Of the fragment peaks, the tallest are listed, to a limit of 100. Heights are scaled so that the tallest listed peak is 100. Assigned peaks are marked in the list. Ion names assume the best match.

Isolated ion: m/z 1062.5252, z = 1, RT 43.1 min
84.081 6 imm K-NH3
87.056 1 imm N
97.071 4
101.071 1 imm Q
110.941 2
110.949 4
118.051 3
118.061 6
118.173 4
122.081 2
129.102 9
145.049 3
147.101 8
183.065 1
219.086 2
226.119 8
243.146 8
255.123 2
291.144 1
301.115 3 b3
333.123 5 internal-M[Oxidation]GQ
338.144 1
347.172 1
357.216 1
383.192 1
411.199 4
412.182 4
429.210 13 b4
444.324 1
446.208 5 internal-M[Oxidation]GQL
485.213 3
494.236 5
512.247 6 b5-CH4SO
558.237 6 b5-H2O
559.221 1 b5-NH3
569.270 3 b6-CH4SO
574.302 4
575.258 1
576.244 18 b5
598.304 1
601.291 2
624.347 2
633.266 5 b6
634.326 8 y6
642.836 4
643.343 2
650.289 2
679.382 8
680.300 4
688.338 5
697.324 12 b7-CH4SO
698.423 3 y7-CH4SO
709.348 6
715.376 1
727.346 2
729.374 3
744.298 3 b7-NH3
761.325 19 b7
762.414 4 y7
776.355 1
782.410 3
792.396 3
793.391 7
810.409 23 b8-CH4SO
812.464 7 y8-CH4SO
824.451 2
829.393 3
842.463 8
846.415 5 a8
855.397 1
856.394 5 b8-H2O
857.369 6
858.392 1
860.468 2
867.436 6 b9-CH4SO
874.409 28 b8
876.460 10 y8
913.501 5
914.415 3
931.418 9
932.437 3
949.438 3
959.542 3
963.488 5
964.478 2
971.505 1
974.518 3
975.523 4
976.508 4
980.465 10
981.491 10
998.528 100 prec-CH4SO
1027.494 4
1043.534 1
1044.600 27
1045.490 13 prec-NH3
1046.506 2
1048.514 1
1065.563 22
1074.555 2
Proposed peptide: GENKM[Oxidation]GQLGL
Certainty: 99%
Mods: oxidation on M5
Calculated mass: 1061.5175 Da
Mass error: +0.4 ppm
Explained intensity: 51%
Bonds covered: 7 of 9
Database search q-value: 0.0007
Protein match: Protein RCC2 (RCC2, Q9P258)
Protein positions: 227-236
Organism: Homo sapiens
Precursor neutral mass: 1061.518 Da

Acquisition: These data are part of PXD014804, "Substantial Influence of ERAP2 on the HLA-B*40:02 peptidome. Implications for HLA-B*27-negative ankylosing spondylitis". The sample is from Homo sapiens. Sample conditions: strain: HMy2.C1R transfected with HLA-B*40:02; material: B lymphoblastoid cells; extract: HLA class I-bound peptides (W6/32 immunoaffinity, acid elution). Enzyme: none (no digestion step). Fragmentation: HCD; instrument: Q Exactive.